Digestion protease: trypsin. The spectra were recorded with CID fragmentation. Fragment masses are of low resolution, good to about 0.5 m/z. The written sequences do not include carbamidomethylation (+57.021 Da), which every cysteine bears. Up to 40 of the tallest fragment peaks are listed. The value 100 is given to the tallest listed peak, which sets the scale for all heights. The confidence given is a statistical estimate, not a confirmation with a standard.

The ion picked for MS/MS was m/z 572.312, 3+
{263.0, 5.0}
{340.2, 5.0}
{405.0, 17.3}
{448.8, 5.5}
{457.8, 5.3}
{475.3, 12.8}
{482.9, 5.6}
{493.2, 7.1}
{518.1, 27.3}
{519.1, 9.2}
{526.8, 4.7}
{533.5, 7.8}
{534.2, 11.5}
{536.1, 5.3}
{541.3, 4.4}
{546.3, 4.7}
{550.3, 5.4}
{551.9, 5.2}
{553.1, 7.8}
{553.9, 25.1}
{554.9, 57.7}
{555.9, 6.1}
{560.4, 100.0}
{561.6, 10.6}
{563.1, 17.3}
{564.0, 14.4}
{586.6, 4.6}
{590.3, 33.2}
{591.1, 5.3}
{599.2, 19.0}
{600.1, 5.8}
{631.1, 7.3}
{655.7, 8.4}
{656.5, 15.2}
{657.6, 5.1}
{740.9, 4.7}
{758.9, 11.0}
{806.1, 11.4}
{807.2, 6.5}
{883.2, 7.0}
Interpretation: VVEAALEALSTLLDDR
Probability: 90%
Mods: none; Calculated mass: 1713.9149 Da
Annotation: 405.0 is y3 | 448.8 is b9^2 | 518.1 is y4 | 519.1 is y4 iso1 | 590.3 is b12-H2O^2 | 599.2 is b12^2 | 631.1 is y5 | 655.7 is b13^2 | 758.9 is y14^2